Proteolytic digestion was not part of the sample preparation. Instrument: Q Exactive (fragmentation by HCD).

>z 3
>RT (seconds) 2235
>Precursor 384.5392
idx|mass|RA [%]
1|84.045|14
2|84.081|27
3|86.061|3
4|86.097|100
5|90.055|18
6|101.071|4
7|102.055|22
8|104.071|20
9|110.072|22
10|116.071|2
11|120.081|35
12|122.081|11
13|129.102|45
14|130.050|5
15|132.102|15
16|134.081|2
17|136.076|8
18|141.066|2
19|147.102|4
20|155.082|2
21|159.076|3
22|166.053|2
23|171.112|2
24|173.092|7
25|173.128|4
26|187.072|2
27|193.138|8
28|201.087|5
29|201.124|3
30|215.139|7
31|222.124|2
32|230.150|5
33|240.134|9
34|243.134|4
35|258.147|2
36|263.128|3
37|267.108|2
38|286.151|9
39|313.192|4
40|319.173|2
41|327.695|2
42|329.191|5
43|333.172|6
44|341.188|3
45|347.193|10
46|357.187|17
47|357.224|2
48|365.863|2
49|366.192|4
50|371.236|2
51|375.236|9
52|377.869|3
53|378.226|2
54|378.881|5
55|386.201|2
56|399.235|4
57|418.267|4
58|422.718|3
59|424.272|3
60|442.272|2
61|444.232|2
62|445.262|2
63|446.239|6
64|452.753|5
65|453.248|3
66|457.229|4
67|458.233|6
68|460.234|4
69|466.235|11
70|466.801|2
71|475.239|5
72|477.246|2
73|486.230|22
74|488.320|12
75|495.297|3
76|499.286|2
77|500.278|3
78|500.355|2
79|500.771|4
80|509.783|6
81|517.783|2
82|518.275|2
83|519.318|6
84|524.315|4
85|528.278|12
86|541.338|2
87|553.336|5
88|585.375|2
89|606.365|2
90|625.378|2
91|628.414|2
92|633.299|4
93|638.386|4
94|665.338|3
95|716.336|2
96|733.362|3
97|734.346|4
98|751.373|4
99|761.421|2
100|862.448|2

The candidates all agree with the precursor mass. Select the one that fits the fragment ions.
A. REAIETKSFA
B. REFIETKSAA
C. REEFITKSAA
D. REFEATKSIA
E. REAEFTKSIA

Option E. The b and y ions that match come to 3 for A, 3 for B, 3 for C, 8 for D and 10 for E.

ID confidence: confident
Explained peaks: 84.045 imm E-H2O; 84.081 imm K-NH3; 86.097 imm L/I; 90.055 y1; 102.055 imm E; 120.081 imm F; 201.124 y4-NH3(2+); 286.151 b2; 329.191 a3; 357.187 b3; 418.267 y4; 422.718 b7-H2O(2+); 458.233 a4; 466.235 b8-H2O(2+); 475.239 b8(2+); 486.230 b4; 519.318 y5; 633.299 b5; 716.336 b6-H2O; 734.346 b6; 862.448 b7